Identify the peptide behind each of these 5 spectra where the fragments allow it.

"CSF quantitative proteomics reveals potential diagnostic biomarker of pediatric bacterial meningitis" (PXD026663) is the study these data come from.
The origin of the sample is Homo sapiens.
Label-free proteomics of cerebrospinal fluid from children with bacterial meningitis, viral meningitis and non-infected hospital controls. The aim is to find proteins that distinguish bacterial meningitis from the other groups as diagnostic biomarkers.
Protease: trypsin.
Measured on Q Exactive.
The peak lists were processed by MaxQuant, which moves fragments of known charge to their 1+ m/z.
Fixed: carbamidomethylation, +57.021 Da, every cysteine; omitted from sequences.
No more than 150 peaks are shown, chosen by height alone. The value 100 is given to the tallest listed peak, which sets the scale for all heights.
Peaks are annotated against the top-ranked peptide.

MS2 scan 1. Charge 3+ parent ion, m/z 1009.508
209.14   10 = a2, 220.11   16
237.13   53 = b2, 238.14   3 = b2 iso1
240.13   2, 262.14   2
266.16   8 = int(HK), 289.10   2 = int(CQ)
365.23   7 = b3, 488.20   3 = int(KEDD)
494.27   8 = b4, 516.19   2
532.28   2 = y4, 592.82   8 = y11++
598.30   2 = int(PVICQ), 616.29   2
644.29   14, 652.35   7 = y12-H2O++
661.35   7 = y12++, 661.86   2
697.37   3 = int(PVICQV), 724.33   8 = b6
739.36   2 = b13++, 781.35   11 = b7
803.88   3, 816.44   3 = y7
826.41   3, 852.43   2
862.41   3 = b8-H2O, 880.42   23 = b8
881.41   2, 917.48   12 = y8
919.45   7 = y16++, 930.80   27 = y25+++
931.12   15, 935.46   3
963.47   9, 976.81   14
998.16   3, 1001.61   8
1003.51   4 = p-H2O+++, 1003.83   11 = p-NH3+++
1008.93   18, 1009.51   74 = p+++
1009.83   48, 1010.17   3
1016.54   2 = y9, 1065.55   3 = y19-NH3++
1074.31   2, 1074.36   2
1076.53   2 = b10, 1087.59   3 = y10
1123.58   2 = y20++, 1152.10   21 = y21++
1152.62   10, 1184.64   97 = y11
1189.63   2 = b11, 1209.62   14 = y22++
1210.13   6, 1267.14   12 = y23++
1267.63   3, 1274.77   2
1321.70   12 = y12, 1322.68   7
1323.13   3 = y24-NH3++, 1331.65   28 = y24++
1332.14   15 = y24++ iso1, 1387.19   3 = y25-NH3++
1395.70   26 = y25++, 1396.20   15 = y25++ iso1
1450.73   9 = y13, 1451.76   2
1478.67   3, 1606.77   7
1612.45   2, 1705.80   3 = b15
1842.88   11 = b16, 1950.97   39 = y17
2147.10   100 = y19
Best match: VHKEDDGVPVICQVEHPAVTGNLQTQR
Confidence: firm, 99%
PTMs: only the fixed ones; Formula: C128H208N40O43S; Calculated monoisotopic mass: 3025.5040 Da; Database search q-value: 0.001; Species: Homo sapiens; Residues whose order the peaks leave open: V1-H2, P9-V10, C12-Q13, G21-L23, Q24-R27

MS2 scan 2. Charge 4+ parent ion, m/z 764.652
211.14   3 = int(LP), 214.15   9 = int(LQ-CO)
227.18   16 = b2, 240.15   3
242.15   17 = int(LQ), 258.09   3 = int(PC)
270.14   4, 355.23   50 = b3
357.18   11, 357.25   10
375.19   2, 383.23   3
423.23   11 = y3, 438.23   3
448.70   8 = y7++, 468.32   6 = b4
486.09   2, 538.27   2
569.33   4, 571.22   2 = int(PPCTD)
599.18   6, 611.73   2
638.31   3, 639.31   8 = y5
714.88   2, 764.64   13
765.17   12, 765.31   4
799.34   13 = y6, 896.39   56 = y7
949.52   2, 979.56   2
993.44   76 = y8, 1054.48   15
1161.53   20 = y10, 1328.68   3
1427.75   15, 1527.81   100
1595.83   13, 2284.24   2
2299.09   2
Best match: LLQLPLGFLYVHHTYVPAPPCTDFTR
Confidence: good, 90%
PTMs: only the fixed ones; Formula: C145H215N35O36S; Calculated monoisotopic mass: 3054.5790 Da; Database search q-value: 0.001; Species: Homo sapiens; Residues whose order the peaks leave open: P5-V16, P17-A18, T22-D23, F24-R26

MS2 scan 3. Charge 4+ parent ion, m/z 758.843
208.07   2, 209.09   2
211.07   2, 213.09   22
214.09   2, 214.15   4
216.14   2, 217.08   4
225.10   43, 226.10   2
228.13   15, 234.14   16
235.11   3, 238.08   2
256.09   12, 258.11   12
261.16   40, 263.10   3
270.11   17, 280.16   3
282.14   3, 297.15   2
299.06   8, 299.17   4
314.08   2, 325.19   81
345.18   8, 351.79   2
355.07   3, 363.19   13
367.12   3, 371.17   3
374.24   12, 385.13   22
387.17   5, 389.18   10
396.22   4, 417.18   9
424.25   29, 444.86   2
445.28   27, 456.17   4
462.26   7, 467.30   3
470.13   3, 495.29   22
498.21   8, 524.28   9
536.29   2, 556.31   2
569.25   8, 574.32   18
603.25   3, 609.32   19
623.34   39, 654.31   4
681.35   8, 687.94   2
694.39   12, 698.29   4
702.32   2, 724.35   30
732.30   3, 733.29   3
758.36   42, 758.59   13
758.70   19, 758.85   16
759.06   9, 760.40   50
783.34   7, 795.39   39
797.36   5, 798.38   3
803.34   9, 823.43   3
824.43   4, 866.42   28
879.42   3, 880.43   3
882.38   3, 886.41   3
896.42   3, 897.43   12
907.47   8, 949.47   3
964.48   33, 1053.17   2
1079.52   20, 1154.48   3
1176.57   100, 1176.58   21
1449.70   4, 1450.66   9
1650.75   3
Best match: no reliable match

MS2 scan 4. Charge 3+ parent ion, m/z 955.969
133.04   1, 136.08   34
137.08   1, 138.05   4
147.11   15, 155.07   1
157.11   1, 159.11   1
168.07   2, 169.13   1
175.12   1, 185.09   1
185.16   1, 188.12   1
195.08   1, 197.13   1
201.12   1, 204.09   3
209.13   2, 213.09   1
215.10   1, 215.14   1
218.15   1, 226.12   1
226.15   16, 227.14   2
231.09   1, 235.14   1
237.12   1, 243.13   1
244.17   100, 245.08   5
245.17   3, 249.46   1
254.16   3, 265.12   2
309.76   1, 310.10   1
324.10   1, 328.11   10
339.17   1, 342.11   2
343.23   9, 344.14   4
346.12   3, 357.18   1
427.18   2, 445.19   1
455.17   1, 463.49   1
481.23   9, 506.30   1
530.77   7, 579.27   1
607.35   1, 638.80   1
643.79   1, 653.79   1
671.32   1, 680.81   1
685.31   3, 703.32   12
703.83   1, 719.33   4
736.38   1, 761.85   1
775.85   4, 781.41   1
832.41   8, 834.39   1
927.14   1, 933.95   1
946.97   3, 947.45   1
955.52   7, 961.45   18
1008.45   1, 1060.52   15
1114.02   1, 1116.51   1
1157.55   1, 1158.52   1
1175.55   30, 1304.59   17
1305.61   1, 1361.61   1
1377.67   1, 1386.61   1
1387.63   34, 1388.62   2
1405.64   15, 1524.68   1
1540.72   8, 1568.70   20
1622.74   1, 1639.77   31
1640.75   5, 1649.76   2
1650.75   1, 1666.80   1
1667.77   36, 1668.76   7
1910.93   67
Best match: no reliable match

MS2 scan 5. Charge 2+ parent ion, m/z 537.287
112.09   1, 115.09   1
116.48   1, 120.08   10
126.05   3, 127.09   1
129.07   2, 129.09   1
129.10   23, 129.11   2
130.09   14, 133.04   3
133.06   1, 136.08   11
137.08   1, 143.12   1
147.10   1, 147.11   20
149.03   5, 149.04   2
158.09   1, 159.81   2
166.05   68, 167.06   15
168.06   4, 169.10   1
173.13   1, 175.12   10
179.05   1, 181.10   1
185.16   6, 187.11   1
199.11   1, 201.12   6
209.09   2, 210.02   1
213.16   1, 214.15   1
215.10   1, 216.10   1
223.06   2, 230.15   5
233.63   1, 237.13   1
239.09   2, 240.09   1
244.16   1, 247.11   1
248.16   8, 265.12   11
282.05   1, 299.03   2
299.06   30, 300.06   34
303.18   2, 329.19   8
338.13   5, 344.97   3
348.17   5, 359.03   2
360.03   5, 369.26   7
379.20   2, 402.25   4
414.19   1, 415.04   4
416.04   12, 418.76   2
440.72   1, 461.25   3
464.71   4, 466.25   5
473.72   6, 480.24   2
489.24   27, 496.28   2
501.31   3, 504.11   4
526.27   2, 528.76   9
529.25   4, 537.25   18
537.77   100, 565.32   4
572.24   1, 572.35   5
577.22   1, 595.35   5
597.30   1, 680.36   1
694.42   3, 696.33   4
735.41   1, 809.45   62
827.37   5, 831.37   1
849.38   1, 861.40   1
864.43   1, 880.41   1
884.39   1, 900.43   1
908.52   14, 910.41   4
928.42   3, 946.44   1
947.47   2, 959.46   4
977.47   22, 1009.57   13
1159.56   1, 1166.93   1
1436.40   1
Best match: unidentified